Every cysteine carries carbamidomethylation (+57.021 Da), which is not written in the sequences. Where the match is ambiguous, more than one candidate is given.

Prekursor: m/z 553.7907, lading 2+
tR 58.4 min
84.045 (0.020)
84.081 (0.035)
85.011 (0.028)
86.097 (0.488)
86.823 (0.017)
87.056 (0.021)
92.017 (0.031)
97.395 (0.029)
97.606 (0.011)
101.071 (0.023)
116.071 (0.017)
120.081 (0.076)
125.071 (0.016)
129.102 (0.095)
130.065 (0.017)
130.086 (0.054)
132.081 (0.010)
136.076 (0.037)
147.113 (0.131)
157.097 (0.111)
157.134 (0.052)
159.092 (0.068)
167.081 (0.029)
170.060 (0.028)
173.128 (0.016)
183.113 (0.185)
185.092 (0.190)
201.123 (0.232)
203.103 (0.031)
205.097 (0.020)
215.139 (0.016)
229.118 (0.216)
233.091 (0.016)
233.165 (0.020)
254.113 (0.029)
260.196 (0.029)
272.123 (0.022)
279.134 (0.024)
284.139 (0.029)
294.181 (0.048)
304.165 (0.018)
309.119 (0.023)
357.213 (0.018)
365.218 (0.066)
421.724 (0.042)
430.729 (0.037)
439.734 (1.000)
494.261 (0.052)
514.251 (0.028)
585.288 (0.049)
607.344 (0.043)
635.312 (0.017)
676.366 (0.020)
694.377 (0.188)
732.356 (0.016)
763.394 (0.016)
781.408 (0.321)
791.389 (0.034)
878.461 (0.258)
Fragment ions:
147.113  y1 +K
294.181  y2 +F
365.218  y3 +A
494.261  y4 +E
607.344  y5 +L
694.377  y6 +S
781.408  y7 +S
878.461  y8 +P
439.734  y8(2+)
229.118  b2 +LD
129.102  y1-H2O
130.086  y1-NH3
676.366  y6-H2O
763.394  y7-H2O
430.729  y8-H2O(2+)
201.123  a2
157.097  int. PS-CO
167.081  int. PS-H2O
185.092  int. PS
254.113  int. PSS-H2O
272.123  int. PSS
514.251  int. PSSLE
585.288  int. PSSLEA
84.045  E-H2O immonium
84.081  K-NH3 immonium
86.097  L/I immonium
120.081  F immonium
Rank 1: LDPSSLEAFK (confident)
Error: +1.2 ppm; Intensity explained: 80%; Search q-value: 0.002; Protein's organism: Porites lobata; Observed mass: 1105.567 Da; Order not shown by the fragments: L1-D2

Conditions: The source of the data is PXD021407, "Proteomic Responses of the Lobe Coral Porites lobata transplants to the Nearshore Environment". The biological source of the sample is Porites lobata. Sample conditions: material: coral fragment; extract: host S9 post-mitochondrial protein fraction, tryptic digest. Proteins were digested with trypsin. Mass spectrometer Q Exactive, fragmentation HCD.